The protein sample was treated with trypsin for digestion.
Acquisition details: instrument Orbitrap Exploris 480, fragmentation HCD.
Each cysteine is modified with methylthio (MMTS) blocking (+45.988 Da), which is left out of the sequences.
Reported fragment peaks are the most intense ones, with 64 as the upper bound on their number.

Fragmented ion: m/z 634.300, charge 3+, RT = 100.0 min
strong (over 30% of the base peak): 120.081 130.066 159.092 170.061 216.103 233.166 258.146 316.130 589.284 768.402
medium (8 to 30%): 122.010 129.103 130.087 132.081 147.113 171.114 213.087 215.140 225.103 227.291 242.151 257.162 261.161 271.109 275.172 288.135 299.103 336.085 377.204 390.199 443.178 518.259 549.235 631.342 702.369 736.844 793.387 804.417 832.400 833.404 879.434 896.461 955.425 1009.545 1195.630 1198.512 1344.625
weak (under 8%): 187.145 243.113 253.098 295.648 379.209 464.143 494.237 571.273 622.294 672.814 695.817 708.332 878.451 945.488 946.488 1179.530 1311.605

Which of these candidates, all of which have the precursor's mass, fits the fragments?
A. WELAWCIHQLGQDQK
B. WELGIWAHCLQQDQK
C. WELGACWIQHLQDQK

WELGACWIQHLQDQK, candidate C. Compare the matched b and y ions: 7 for A, 8 for B and 15 for C.

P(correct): 99%
Identified fragments:
* 129.10 = y1-H2O
* 130.09 = y1-NH3
* 147.11 = y1
* 159.09 = imm. W
* 171.11 = int. LG
* 242.15 = int. IQ
* 257.16 = y2-H2O
* 258.15 = y2-NH3
* 275.17 = y2
* 288.14 = a2
* 316.13 = b2
* 336.09 = int. CW
* 379.21 = int. IQH
* 390.20 = y3
* 464.14 = int. GACW
* 494.24 = int. HLQD
* 518.26 = y4
* 631.34 = y5
* 672.81 = y10(2+)
* 708.33 = y11(2+)
* 736.84 = y12(2+)
* 768.40 = y6
* 793.39 = y13(2+)
* 878.45 = y7-H2O
* 879.43 = y7-NH3
* 896.46 = y7
* 1009.55 = y8
* 1195.63 = y9
* 1344.63 = y10